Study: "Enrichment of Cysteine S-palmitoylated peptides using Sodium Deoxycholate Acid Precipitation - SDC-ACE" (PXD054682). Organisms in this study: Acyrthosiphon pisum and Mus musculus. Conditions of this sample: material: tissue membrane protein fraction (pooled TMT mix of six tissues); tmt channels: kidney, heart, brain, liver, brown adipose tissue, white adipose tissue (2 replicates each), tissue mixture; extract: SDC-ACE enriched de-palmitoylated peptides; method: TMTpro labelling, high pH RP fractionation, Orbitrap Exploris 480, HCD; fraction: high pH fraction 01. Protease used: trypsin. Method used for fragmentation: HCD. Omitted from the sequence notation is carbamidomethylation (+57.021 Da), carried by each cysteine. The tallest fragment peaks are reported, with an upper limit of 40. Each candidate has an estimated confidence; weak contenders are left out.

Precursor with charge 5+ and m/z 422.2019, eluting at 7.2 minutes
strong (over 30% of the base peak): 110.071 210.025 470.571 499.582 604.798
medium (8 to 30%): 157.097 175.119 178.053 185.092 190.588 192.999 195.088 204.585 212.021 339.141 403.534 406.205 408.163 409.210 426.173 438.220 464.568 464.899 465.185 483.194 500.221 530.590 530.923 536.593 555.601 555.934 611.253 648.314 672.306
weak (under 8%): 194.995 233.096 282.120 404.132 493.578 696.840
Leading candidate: HGSGSGQSPSPSRGRHESGSR
Conf.: confident, 99%
Calculated monoisotopic mass: 2105.9699 Da
Mass error: +1.5 ppm
Cleavages seen: 12 of 20
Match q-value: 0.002
Source protein: Hornerin (HRNR, Q86YZ3)
Protein's organism: Homo sapiens
Precursor neutral mass: 2105.973 Da
Residues whose order the peaks leave open: H1-G2, P11-R15, H16-E17, S18-S20
Peak labels:
y1 175.119
y4 406.205
y6 672.306
y11^3 409.210
y12^3 438.220
y13^3 470.571
y14^3 499.582
b2 195.088
b3 282.120
b4 339.141
b5 426.173
b6 483.194
b7 611.253
y11-17^2 604.798
y12-17^2 648.314
y13-17^2 696.840
b5-18 408.163
b5-18^2 204.585
b6-18 465.185
b6-18^2 233.096
SP-28 internal 157.097
SP internal 185.092
H immonium 110.071